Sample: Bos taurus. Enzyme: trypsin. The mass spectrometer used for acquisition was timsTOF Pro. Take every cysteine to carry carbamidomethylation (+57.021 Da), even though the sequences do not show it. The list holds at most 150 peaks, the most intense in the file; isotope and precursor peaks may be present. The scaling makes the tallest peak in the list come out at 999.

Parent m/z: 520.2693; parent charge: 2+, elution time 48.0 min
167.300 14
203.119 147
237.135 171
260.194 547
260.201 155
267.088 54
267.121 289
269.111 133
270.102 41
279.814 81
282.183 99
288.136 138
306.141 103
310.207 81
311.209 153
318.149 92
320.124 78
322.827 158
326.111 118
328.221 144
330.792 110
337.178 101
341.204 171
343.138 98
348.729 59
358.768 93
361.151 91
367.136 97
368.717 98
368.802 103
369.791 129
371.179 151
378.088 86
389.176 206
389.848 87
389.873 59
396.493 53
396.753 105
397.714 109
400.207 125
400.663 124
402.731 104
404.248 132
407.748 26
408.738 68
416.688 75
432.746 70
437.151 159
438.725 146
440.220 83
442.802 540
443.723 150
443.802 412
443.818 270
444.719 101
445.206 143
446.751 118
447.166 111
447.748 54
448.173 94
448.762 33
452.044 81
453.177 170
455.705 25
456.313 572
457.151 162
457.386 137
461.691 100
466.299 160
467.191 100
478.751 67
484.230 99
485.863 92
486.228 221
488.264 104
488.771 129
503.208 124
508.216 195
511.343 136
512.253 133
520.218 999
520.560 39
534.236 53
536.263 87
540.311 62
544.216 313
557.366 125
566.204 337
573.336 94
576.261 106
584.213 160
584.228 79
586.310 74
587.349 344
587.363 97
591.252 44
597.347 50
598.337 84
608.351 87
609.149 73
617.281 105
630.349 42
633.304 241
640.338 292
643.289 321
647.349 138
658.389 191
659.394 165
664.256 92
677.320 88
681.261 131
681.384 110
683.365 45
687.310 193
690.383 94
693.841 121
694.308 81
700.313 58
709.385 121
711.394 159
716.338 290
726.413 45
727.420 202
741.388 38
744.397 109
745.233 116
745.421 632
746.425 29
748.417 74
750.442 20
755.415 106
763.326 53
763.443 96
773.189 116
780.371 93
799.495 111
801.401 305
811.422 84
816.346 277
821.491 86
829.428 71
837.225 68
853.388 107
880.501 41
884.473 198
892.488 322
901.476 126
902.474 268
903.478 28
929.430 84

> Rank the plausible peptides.
M[Oxidation]FSAMPVIK
Estimated confidence: 99%

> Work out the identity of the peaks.
b5-CH4SO 520.22; y7 745.42; y4 456.31; y2 260.19; b5-H2O 566.20; y8 892.49; b7-CH4SO 716.34; b4-CH4SO 389.18; y7-H2O 727.42; y6 658.39; b4 453.18; y6 iso1 659.39; b5 584.21; b6 681.26; y8^2 446.75; parent-CH4SO^2 488.26; int FSA 306.14; y5 587.36; int PVI 310.21; y7 iso1 746.43

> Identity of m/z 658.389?
For m/z 658.389, the assignment is y6: the last 6 residues (AMPVIK), charge 1+.

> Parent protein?
Growth arrest-specific protein 6 (GAS6, A0A3Q1MAA6), residues 295 to 303.

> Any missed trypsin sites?
No, none.